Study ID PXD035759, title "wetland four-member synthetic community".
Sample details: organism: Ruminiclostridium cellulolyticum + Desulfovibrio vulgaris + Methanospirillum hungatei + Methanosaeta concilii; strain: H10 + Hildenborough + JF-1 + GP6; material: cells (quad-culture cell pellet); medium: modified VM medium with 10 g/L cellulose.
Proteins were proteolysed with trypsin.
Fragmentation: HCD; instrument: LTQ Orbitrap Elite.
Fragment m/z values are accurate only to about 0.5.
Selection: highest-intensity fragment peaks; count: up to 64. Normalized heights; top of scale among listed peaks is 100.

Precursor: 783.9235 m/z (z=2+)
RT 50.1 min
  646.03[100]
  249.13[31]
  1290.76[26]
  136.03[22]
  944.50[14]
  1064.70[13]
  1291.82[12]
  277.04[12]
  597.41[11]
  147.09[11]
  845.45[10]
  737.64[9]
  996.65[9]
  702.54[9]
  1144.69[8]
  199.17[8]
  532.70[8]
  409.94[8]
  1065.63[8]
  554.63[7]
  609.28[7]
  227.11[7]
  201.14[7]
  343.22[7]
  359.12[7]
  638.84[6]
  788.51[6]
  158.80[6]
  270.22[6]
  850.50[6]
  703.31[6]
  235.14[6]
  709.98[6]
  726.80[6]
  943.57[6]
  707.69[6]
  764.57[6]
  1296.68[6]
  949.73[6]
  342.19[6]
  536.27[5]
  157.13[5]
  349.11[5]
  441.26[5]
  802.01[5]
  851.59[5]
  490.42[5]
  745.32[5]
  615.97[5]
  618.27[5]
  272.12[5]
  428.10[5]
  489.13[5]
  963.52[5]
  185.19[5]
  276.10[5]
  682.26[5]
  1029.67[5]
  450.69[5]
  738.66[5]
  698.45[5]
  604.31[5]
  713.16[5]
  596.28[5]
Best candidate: YLPEDVLKYVAEK, 0.99
Formula: C74H115N15O22 | Calculated mass: 1565.8341 Da | Intensity explained: 47% | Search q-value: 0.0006 | Source protein: NADH dehydrogenase (Ubiquinone) 24 kDa subunit (Ccel_2305, B8I4Y8) | Stretches of unproven order: Y9-A11
Assignments:
147.09  y1
249.13  a2
276.10  y2
277.04  b2
532.70  y9^2
597.41  y10^2
609.28  y5
618.27  b5
646.03  y11^2
702.54  y12^2
737.64  y6
738.66  y6 M+1
850.50  y7
949.73  y8
1064.70  y9
1065.63  y9 M+1
1290.76  y11